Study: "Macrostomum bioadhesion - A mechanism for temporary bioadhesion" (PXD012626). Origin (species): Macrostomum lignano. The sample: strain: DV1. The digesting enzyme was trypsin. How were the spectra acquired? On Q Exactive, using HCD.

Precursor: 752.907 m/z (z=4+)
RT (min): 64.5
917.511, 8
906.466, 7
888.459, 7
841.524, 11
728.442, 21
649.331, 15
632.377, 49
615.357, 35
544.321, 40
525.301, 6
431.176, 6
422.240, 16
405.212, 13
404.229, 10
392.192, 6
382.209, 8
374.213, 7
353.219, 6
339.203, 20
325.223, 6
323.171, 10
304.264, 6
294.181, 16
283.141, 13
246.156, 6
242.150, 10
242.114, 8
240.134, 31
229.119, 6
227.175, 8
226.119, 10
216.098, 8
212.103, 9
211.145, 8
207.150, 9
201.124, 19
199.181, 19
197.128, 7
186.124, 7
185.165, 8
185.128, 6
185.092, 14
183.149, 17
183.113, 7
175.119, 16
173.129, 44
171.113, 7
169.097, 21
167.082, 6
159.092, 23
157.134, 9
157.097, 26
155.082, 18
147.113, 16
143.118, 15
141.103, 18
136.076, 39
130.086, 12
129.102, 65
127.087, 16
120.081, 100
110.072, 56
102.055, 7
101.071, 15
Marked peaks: 147.113 (y1+ +K), 294.181 (y2+ +F), 422.240 (y3+ +Q), 632.377 (y5+ +PI), 917.511 (y8+ +GID), 185.092 (b2+ +SP), 242.114 (b3+ +G), 649.331 (b8+), 906.466 (b11+ +LGS), 129.102 (y1-H2O+), 130.086 (y1-NH3+), 404.229 (y3-H2O+), 405.212 (y3-NH3+), 167.082 (b2-H2O+), 392.192 (b5-H2O+), 888.459 (b11-H2O+), 157.097 (a2+), 226.119 (internal GPA), 240.134 (internal APA), 242.150 (internal ALG), 323.171 (internal PGPA), 339.203 (internal PIQ), 353.219 (internal PAAL), 101.071 (immonium Q), 110.072 (immonium H), 120.081 (immonium F)
Best match: SPGPAPAALGSLLLMDHLAHAAGIDPIQFK
Confidence: highly likely, 90%
Also possible: n/a
Modified residues: none; Elemental formula: C137H218N36O38S; Share of listed intensity explained: 51%; Cleavages seen: 9 of 29; Neutral mass: 3007.599 Da